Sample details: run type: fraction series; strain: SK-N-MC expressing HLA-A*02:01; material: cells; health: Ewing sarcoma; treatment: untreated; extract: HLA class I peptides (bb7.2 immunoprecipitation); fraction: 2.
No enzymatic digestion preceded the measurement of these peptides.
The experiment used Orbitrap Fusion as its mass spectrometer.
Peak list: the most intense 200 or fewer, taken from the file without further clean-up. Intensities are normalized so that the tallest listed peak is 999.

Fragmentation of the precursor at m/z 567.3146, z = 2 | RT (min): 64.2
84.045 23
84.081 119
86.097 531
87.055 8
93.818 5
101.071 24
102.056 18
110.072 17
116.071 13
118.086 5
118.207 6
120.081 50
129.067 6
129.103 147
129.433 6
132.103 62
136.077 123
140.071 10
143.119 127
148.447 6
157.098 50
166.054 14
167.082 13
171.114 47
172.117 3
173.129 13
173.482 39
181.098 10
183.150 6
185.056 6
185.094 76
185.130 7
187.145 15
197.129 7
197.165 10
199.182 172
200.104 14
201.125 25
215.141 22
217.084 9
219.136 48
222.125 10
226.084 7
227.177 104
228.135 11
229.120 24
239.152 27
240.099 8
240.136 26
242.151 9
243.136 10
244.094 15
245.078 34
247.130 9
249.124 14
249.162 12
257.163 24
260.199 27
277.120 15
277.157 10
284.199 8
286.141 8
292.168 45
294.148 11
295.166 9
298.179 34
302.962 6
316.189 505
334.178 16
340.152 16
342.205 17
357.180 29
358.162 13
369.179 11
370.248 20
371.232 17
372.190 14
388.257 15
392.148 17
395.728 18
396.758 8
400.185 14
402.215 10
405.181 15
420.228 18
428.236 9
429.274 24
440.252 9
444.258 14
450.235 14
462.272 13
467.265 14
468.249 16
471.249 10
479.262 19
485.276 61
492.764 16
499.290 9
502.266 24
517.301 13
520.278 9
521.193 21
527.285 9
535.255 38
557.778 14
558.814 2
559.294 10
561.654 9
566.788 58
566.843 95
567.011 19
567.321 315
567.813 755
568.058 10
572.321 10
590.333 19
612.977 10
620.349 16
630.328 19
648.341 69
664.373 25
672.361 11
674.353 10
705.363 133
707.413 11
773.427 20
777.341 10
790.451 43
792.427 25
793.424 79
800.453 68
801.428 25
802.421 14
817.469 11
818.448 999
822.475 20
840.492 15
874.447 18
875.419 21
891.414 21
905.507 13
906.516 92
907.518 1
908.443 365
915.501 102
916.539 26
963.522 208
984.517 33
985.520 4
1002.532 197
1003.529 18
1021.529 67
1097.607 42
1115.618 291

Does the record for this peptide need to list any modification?
The answer is no.

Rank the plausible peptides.
GIYKQDLPSL [99%]

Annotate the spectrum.
  84.045 Q-NH3 immonium
  84.081 K-NH3 immonium
  86.097 L/I immonium
  101.071 Q immonium
  132.103 y1
  136.077 Y immonium
  143.119 a2
  157.098 internal PS-CO
  167.082 internal PS-H2O
  171.114 b2
  172.117 b2 13C
  185.094 internal PS
  201.125 y2-H2O
  219.136 y2
  229.120 internal DL
  244.094 internal QD
  249.162 internal IY-CO
  257.163 internal KQ
  277.157 internal IY
  292.168 internal YK
  298.179 y3-H2O
  316.189 y3
  334.178 b3
  357.180 internal QDL
  372.190 internal KQD
  420.228 internal YKQ
  429.274 y4
  444.258 b4-H2O
  462.272 b4
  485.276 internal KQDL
  492.764 b9-H2O++
  535.255 internal YKQD
  567.321 p++
  572.321 b5-H2O
  590.333 b5
  672.361 y6
  705.363 b6
  790.451 a7
  800.453 y7
  801.428 b7-NH3
  818.448 b7
  915.501 b8
  963.522 y8
  984.517 b9-H2O
  985.520 b9-H2O 13C
  1002.532 b9
  1003.529 b9 13C

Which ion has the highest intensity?
The ion b7 accounts for m/z 818.448: the first 7 residues (GIYKQDL), charge 1+.

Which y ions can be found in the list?
y1, y2, y3, y4, y6, y7 and y8.

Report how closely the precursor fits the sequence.
From the calculated m/z, 567.3137, an error of +1.6 ppm follows.